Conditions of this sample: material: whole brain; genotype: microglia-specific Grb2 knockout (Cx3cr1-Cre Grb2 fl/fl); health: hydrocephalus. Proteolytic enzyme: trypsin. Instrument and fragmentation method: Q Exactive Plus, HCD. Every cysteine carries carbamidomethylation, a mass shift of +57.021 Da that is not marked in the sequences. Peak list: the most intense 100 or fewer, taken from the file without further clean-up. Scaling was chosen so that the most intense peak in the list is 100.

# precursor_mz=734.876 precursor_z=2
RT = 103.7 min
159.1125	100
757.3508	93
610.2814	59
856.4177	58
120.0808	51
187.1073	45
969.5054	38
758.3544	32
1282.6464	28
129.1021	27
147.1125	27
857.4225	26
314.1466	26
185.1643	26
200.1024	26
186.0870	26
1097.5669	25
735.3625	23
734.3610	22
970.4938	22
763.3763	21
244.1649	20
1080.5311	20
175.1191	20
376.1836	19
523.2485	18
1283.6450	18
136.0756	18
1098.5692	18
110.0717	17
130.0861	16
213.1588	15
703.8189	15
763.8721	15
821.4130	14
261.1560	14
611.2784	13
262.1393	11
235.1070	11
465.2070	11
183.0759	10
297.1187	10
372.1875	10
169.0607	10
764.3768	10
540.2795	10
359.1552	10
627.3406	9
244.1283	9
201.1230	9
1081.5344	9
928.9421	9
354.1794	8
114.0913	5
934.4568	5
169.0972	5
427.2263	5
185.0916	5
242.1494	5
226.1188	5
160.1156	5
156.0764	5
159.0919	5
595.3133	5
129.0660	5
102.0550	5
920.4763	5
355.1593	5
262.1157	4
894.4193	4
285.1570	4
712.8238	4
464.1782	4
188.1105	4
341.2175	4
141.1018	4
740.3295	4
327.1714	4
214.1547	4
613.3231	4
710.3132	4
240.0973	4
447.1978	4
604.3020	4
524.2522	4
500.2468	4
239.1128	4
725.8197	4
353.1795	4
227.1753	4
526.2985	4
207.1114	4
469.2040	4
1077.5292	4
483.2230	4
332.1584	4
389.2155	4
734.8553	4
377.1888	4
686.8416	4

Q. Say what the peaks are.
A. 120.0808 = immonium F, 129.1021 = y1-H2O, 130.0861 = y1-NH3, 147.1125 = y1, 159.1125 = a2, 160.1156 = a2 iso1, 169.0972 = b2-H2O, 185.1643 = internal LV-CO, 186.0870 = internal GQ, 187.1073 = b2, 188.1105 = b2 iso1, 207.1114 = internal FS-CO, 213.1588 = internal LV, 214.1547 = internal QL-CO, 226.1188 = b3-H2O, 235.1070 = internal FS, 242.1494 = internal QL, 244.1283 = b3, 262.1157 = internal FN, 262.1393 = y2, 285.1570 = internal VGQ, 314.1466 = internal GQQ, 341.2175 = internal QLV, 354.1794 = b4-H2O, 355.1593 = b4-NH3, 359.1552 = y3-NH3, 372.1875 = b4, 376.1836 = y3, 377.1888 = y3 iso1, 427.2263 = internal GQQL, 464.1782 = internal SFND, 483.2230 = b5-NH3, 500.2468 = b5, 523.2485 = y4, 524.2522 = y4 iso1, 540.2795 = y9-H2O(2+), 595.3133 = b6-H2O, 604.3020 = y10-H2O(2+), 610.2814 = y5, 613.3231 = b6, 740.3295 = y6-NH3, 757.3508 = y6, 758.3544 = y6 iso1, 856.4177 = y7, 857.4225 = y7 iso1, 969.5054 = y8, 1080.5311 = y9-NH3, 1081.5344 = y9-NH3 iso1, 1097.5669 = y9, 1098.5692 = y9 iso1, 1282.6464 = y11, 1283.6450 = y11 iso1

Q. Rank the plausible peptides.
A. SVGQQLVFSFNDK
Est. probability: 0.99

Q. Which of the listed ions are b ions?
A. b2, b3, b4, b5 and b6.

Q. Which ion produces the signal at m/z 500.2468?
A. mz=500.2468; ion=b5; description=the first 5 residues (SVGQQ), charge 1+